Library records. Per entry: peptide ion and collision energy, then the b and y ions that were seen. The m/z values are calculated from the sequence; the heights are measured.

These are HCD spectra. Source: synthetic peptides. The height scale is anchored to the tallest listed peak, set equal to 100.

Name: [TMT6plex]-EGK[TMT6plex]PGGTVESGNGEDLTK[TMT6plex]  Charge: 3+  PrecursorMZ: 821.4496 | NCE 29
359.213  26% "b1" / 376.276  56% "y1" / 387.250  44% "b3²⁺" / 416.234  6% "b2" / 435.776  3% "b4²⁺" / 464.287  7% "b5²⁺" / 477.323  58% "y2" / 492.798  15% "b6²⁺"
543.321  50% "b7²⁺" / 590.407  89% "y3" / 592.856  56% "b8²⁺" / 657.377  100% "b9²⁺" / 700.893  37% "b10²⁺" / 705.434  54% "y4" / 729.404  31% "b11²⁺" / 768.391  2% "y13²⁺"
773.492  39% "b3" / 786.425  50% "b12²⁺" / 814.936  25% "b13²⁺" / 834.477  16% "y5" / 845.428  11% "y15²⁺" / 879.457  31% "b14²⁺" / 891.498  46% "y6" / 927.566  3% "b5"
936.971  94% "b15²⁺" / 984.588  4% "b6" / 993.513  19% "b16²⁺" / 1005.541  15% "y7" / 1024.057  3% "y16²⁺" / 1044.036  17% "b17²⁺" / 1052.568  22% "y17²⁺" / 1062.563  30% "y8"
1085.635  10% "b7" / 1149.595  50% "y9" / 1184.704  10% "b8" / 1278.637  29% "y10" / 1313.747  12% "b9" / 1377.706  12% "y11" / 1400.779  4% "b10" / 1457.800  4% "b11"
1478.754  3% "y12" / 1535.775  6% "y13" / 1571.843  2% "b12" / 1592.797  3% "y14" / 1689.849  23% "y15" / 1872.934  2% "b15"

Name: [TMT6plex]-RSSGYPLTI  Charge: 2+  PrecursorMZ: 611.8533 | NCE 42
132.102  11% "y1" / 233.150  25% "y2" / 309.182  15% "b4²⁺" / 386.271  5% "b1" / 390.714  47% "b5²⁺" / 439.240  100% "b6²⁺" / 443.286  2% "y4" / 473.303  1% "b2"
495.782  20% "b7²⁺" / 546.306  3% "b8²⁺" / 560.335  2% "b3" / 617.357  13% "b4" / 780.420  40% "b5" / 877.473  3% "b6" / 990.557  4% "b7"

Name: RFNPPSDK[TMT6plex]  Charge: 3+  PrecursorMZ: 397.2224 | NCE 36
304.177  12% "b2" / 338.197  4% "y4²⁺" / 376.276  32% "y1" / 386.724  3% "y5²⁺" / 418.220  100% "b3" / 491.303  14% "y2" / 515.273  2% "b4" / 578.335  29% "y3"
675.387  15% "y4"

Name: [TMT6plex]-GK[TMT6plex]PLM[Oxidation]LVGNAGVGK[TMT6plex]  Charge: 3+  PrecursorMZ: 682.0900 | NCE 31
322.728  20% "b2²⁺" / 376.276  10% "y1" / 427.797  10% "b4²⁺" / 433.297  60% "y2" / 501.315  40% "b5²⁺" / 532.366  20% "y3" / 557.857  70% "b6²⁺" / 589.387  90% "y4"
607.391  100% "b7²⁺" / 635.901  30% "b8²⁺" / 644.450  10% "b2" / 660.424  100% "y5" / 692.923  50% "b9²⁺" / 728.442  70% "b10²⁺" / 756.952  30% "b11²⁺" / 774.467  30% "y6"
806.486  30% "b12²⁺" / 831.489  100% "y7" / 930.557  20% "y8"

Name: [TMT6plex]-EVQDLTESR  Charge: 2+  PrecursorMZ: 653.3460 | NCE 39
175.119  37% "y1" / 262.151  100% "y2" / 359.213  48% "b1" / 391.194  4% "y3" / 458.281  20% "b2" / 492.241  5% "y4" / 586.340  12% "b3" / 605.325  45% "y5"
701.367  56% "b4" / 720.352  4% "y6" / 814.451  11% "b5" / 848.411  5% "y7" / 915.498  7% "b6" / 947.479  9% "y8" / 1044.541  7% "b7"

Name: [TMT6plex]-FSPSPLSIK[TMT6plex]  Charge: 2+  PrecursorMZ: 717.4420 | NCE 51
376.276  61% "y1" / 377.239  100% "b1" / 437.284  5% "y6²⁺" / 464.271  62% "b2" / 489.360  18% "y2" / 561.323  3% "b3" / 576.392  29% "y3" / 648.355  21% "b4"
689.476  7% "y4" / 745.408  2% "b5" / 786.529  8% "y5" / 858.492  3% "b6" / 873.561  2% "y6"

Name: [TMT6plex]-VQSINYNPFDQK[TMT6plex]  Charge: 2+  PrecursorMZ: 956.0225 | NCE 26
329.239  31% "b1" / 376.276  18% "y1" / 457.297  21% "b2" / 504.334  100% "y2" / 544.329  15% "b3" / 619.361  11% "y3" / 657.413  22% "b4" / 766.430  2% "y4"
771.456  17% "b5" / 791.907  2% "y11²⁺" / 863.482  47% "y5" / 934.520  26% "b6" / 977.525  19% "y6" / 1048.562  38% "b7" / 1140.589  10% "y7" / 1254.632  23% "y8"
1292.684  3% "b9" / 1367.716  5% "y9" / 1407.711  51% "b10" / 1454.748  10% "y10" / 1535.769  4% "b11" / 1582.806  11% "y11"

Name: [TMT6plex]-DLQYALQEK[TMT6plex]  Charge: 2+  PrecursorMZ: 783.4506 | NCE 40
345.197  100% "b1" / 376.276  34% "y1" / 458.281  31% "b2" / 505.318  15% "y2" / 586.340  48% "b3" / 633.377  12% "y3" / 746.461  7% "y4" / 749.403  17% "b4"
817.498  6% "y5" / 820.440  15% "b5" / 933.524  3% "b6" / 980.561  2% "y6"

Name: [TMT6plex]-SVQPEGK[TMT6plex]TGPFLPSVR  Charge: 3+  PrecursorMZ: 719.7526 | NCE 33
175.119  5% "y1" / 317.202  3% "b1" / 416.271  3% "b2" / 458.272  3% "y4" / 544.329  6% "b3" / 592.856  3% "b7²⁺" / 643.379  3% "b8²⁺" / 671.890  3% "b9²⁺"
694.417  5% "y11²⁺" / 720.417  100% "b10²⁺" / 770.425  2% "b5" / 793.951  4% "b11²⁺" / 807.464  6% "y13²⁺" / 815.477  1% "y7" / 850.493  5% "b12²⁺" / 871.494  2% "y14²⁺"
872.499  2% "y8" / 921.028  1% "y15²⁺" / 973.547  1% "y9" / 992.069  2% "b15²⁺"